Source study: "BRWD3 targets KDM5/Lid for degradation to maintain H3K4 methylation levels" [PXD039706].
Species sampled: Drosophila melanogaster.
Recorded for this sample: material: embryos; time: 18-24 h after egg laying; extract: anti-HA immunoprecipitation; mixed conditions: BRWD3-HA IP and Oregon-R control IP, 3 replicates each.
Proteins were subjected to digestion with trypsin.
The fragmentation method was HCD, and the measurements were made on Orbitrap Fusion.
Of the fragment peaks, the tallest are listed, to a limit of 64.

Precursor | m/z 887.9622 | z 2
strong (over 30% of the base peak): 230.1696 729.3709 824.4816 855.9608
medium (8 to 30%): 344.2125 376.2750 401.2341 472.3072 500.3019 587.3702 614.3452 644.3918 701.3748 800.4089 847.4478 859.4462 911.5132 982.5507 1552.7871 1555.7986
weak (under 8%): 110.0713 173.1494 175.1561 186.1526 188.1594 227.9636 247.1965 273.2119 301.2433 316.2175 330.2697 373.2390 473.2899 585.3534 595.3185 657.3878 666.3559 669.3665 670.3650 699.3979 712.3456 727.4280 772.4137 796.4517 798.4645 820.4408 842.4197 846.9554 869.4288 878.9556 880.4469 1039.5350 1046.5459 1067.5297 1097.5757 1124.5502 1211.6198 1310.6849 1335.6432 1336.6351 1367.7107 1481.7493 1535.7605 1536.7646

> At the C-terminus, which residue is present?
K (lysine).

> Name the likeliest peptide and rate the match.
[+229.1629]-NGVNDASPM[+15.9949]GPNK[+229.1629] (confidence 99%)

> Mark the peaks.
- 376.2750: y1
- 587.3702: y3
- 644.3918: y4
- 1046.5459: y8
- 344.2125: b1
- 401.2341: b2
- 500.3019: b3
- 614.3452: b4
- 729.3709: b5
- 800.4089: b6
- 473.2899: y2-NH3
- 727.4280: y5-CH4SO
- 824.4816: y6-CH4SO
- 911.5132: y7-CH4SO
- 982.5507: y8-CH4SO
- 1097.5757: y9-CH4SO
- 1211.6198: y10-CH4SO
- 1310.6849: y11-CH4SO
- 1367.7107: y12-CH4SO
- 712.3456: b5-NH3
- 869.4288: b7-H2O
- 1067.5297: b9-CH4SO
- 1124.5502: b10-CH4SO
- 1335.6432: b12-CH4SO
- 316.2175: a1
- 373.2390: a2
- 472.3072: a3
- 701.3748: a5
- 772.4137: a6
- 855.9608: prec-CH4SO^2+
- 878.9556: prec-H2O^2+
- 230.1696: intact tag
- 1336.6351: b12-CH4SO isotope

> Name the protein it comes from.
Myosin heavy chain 95F (jar, Q01989), residues 1032 to 1044.